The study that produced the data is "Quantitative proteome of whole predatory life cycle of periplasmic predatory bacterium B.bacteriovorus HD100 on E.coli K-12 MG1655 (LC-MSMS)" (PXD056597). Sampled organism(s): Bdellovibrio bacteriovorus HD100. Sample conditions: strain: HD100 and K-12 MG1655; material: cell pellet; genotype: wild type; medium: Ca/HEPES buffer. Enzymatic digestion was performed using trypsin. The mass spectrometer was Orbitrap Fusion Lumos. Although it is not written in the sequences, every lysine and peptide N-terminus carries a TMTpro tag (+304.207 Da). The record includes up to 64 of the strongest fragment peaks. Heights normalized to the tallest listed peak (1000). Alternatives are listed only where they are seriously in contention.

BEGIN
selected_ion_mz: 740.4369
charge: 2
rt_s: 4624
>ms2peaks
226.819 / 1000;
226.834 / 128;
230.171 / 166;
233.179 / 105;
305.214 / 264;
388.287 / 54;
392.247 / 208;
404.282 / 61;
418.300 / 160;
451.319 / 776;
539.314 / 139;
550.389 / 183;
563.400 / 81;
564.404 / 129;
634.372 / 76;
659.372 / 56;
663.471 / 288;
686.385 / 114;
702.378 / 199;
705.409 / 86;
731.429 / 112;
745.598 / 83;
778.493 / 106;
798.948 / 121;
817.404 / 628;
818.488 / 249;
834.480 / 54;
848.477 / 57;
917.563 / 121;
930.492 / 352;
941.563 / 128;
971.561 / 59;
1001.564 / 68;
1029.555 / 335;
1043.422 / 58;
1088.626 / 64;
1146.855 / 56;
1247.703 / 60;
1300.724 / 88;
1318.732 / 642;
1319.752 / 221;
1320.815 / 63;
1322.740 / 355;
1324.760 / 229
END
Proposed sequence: SFYDLVK - 99%
Chemical formula: C58[13C]14H112N10[15N]4O18
Calculated mass: 1478.8630 Da
Backbone bonds with an ion: 6 of 6
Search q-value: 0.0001
Protein match: Chloride channel protein (eriC, Q6MM31)
Residues: 424-430
Taxon: Bdellovibrio bacteriovorus
Annotation: 305.214 (intact tag), 392.247 (b1+), 451.319 (y1+), 539.314 (b2+), 550.389 (y2+), 663.471 (y3+), 702.378 (b3+), 731.429 (prec-H2O++), 778.493 (y4+), 817.404 (b4+), 930.492 (b5+), 941.563 (y5+), 1001.564 (a6+), 1029.555 (b6+), 1088.626 (y6+)